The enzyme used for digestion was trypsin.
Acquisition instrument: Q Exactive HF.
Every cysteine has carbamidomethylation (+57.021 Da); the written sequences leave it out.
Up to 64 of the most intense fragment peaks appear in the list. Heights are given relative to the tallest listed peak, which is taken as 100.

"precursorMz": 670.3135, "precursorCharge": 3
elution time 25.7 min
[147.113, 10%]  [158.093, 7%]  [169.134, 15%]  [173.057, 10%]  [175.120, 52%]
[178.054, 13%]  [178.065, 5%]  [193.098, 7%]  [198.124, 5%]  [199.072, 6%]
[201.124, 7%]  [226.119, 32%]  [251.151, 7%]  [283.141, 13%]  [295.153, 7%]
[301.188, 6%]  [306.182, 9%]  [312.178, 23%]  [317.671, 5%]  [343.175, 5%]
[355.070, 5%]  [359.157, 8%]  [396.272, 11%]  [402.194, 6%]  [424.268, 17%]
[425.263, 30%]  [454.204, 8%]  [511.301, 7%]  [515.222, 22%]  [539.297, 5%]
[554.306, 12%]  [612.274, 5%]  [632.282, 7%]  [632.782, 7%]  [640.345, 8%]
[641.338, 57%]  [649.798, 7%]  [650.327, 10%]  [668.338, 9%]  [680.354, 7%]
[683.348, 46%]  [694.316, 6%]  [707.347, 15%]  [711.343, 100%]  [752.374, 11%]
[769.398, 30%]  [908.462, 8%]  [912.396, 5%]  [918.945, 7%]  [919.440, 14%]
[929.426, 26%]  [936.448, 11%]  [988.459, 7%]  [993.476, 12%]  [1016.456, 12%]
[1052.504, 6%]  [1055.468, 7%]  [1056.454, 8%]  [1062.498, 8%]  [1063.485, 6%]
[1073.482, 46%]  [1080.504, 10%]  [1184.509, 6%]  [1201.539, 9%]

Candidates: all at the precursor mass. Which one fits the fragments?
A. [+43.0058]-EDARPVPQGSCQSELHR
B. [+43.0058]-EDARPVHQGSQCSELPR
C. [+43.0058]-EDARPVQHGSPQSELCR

Option: A; peptide: [+43.0058]-EDARPVPQGSCQSELHR. How many b and y ions does each candidate match? 19 for A, 7 for B and 7 for C.

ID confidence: 90%
Peak annotations: [(158.093, "y1-NH3"), (173.057, "b1"), (175.120, "y1"), (198.124, "int(PQ-CO)"), (226.119, "int(PQ)"), (251.151, "int(LH)"), (283.141, "int(PQG)"), (295.153, "y2-NH3"), (312.178, "y2"), (343.175, "int(DAR)"), (424.268, "int(ARPV)"), (425.263, "y3"), (515.222, "b4"), (554.306, "y4"), (612.274, "b5"), (641.338, "y5"), (649.798, "y11++"), (683.348, "a6"), (694.316, "b6-NH3"), (711.343, "b6"), (752.374, "y6-NH3"), (769.398, "y6"), (908.462, "a8"), (912.396, "y7-NH3"), (918.945, "y16++"), (919.440, "y16++ isotope"), (929.426, "y7"), (936.448, "b8"), (993.476, "b9"), (1016.456, "y8"), (1055.468, "y9-H2O"), (1056.454, "y9-NH3"), (1062.498, "b10-H2O"), (1063.485, "b10-NH3"), (1073.482, "y9"), (1080.504, "b10"), (1184.509, "y10-NH3"), (1201.539, "y10")]